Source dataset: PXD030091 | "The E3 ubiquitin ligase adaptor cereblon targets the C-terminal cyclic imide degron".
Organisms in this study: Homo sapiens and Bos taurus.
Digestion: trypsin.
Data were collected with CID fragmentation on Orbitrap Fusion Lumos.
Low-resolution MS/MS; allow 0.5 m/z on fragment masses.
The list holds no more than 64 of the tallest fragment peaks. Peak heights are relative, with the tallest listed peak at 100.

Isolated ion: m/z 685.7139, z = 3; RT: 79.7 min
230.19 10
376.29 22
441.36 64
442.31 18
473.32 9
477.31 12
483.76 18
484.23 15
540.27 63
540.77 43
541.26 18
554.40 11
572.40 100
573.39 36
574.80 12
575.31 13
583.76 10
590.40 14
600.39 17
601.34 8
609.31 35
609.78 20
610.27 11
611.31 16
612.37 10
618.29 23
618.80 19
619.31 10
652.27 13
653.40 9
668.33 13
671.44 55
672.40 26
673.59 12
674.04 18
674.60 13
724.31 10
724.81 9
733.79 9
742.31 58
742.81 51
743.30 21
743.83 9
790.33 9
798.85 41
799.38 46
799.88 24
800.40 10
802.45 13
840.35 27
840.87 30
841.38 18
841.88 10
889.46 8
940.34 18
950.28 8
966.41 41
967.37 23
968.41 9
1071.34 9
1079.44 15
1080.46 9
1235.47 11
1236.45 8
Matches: no confident match
Precursor neutral mass: 2054.120 Da